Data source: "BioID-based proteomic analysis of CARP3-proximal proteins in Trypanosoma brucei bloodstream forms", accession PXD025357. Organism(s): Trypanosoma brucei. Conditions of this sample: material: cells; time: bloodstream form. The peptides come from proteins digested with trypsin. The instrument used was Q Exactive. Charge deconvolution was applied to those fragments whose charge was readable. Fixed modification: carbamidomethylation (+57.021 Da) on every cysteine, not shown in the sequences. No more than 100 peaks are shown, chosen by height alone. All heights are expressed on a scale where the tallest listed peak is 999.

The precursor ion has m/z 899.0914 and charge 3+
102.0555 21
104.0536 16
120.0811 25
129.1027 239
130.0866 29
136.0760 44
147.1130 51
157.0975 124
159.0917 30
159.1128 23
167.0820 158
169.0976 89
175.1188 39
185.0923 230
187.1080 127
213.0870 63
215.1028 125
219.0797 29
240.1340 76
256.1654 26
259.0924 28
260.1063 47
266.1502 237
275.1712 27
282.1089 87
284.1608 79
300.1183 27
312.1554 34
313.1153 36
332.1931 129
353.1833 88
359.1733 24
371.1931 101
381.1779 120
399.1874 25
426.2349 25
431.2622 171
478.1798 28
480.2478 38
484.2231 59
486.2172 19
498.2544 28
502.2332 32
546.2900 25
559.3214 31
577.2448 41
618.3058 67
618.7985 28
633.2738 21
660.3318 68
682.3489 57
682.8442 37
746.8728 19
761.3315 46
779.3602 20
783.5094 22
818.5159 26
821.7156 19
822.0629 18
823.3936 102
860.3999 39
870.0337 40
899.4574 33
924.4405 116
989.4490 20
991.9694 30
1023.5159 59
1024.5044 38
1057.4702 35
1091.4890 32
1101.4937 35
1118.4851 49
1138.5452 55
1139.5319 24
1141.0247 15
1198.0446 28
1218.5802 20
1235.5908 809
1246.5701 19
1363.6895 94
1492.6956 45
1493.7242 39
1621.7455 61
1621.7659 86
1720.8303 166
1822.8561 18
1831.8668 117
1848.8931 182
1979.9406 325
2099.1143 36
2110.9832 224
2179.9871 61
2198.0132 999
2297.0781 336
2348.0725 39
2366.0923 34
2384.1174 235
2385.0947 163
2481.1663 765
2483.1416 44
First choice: VDPSVSMMQVEEKPDVTYNDVGGAK
Reliability: confident
Monoisotopic mass: 2694.2517 Da
Mass error: +0.3 ppm
Bond coverage: 22 of 24
Source protein: Proteasome regulatory ATPase subunit 1 (Tb07.22O10.570, D6XKG7)
Position in protein: 163-187
Protein's organism: Trypanosoma brucei
Precursor neutral mass: 2694.252 Da
Peak assignments:
* 147.1130 = y1
* 275.1712 = y3
* 332.1931 = y4
* 431.2622 = y5
* 546.2900 = y6
* 660.3318 = y7
* 823.3936 = y8
* 924.4405 = y9
* 1023.5159 = y10
* 1138.5452 = y11
* 1235.5908 = y12
* 618.3058 = y12²⁺
* 1363.6895 = y13
* 682.3489 = y13²⁺
* 746.8728 = y14²⁺
* 1621.7659 = y15
* 1720.8303 = y16
* 1848.8931 = y17
* 1979.9406 = y18
* 2110.9832 = y19
* 2198.0132 = y20
* 2297.0781 = y21
* 2384.1174 = y22
* 2481.1663 = y23
* 215.1028 = b2
* 312.1554 = b3
* 399.1874 = b4
* 498.2544 = b5
* 779.3602 = b14²⁺
* 129.1027 = y1-H2O
* 130.0866 = y1-NH3
* 1218.5802 = y12-NH3
* 1831.8668 = y17-NH3
* 2179.9871 = y20-H2O
* 2366.0923 = y22-H2O
* 381.1779 = b4-H2O
* 480.2478 = b5-H2O
* 1057.4702 = b10-NH3
* 187.1080 = a2
* 284.1608 = a3
* 371.1931 = a4
* 157.0975 = internal VG
* 167.0820 = internal PS-H2O
* 185.0923 = internal PS
* 213.0870 = internal DP
* 219.0797 = internal SM
* 259.0924 = internal EE
* 260.1063 = internal MQ
* 282.1089 = internal DPS-H2O
* 300.1183 = internal DPS
* 359.1733 = internal MQV
* 478.1798 = internal SMMQ
* 486.2172 = internal QVEE
* 502.2332 = internal PSVSM
* 633.2738 = internal PSVSMM
* 102.0555 = Imm-E
* 104.0536 = Imm-M
* 136.0760 = Imm-Y
* 682.8442 = y13²⁺ isotope